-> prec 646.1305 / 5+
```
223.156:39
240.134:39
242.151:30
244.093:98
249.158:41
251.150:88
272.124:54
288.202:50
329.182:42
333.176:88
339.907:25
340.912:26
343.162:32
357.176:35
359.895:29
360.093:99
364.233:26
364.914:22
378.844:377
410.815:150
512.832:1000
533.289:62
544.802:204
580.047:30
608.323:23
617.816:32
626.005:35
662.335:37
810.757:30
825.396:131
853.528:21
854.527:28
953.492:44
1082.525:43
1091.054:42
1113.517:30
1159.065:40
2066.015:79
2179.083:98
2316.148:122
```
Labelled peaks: 333.176 (y3); 533.289 (y5); 662.335 (y6); 825.396 (y7); 953.492 (y8); 1082.525 (y9); 2066.015 (y18); 2179.083 (y19); 2316.148 (y20); 272.124 (b3); 343.162 (b4); 242.151 (internal AGI); 244.093 (internal DAG); 357.176 (internal AVDA); 364.233 (internal ILH)
ID: AAEAVDAGILHLGENRDEGLLEKYESIGEK 0.90
Modifications: none
Chemical formula: C139H224N38O50
Calculated mass: 3225.6154 Da
Matched intensity: 28%
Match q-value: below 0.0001
Protein's organism: Priestia megaterium
Measured neutral mass: 3225.616 Da
Order not shown by the fragments: A1-E3, V5-L10, G13-L21, S26-I27, G28-K30

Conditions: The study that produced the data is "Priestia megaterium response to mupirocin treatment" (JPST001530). Taxonomy: Priestia megaterium NBRC 15308 = ATCC 14581. Proteomic analysis of Priestia megaterium cells on a Q Exactive mass spectrometer. Recorded for this sample: strain: NBRC 15308 (ATCC 14581). Protease: trypsin. Spectrometer: Q Exactive.